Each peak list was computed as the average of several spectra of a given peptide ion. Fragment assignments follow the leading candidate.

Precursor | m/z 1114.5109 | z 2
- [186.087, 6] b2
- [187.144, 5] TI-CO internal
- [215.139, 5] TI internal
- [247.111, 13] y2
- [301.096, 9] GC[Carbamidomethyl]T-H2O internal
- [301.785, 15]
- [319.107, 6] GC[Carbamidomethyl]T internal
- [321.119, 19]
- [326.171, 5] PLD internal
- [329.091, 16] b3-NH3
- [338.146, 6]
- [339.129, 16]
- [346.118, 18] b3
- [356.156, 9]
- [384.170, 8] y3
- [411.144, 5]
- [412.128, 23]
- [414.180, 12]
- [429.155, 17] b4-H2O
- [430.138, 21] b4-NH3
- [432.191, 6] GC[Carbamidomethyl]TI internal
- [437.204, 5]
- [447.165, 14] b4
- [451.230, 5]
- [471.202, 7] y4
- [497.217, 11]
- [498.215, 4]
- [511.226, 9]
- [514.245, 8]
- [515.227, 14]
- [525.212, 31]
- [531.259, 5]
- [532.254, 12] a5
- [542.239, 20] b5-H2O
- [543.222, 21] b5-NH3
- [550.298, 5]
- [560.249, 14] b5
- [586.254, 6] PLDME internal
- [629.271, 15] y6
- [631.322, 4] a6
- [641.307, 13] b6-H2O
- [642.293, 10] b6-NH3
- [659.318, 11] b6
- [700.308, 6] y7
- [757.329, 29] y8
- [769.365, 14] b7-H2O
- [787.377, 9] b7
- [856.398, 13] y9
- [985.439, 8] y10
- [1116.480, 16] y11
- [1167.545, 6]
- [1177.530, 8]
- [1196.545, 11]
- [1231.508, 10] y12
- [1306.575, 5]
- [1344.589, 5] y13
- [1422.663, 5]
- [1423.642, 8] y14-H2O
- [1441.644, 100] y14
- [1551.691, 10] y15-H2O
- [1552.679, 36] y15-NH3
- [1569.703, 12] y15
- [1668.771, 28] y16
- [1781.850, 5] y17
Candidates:
1) QGC[Carbamidomethyl]TIVQPLDMEVGAGTSHPM | secure
Calculated monoisotopic mass: 2227.0072 Da
Intensity explained: 71%
From protein: Glycine--tRNA ligase alpha subunit (glyQ, P00960)
Species: Escherichia coli
Order taken from the database: Q1-G2, G16-T17, P20-M21

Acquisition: Sample from Escherichia coli. The method of fragmentation was HCD.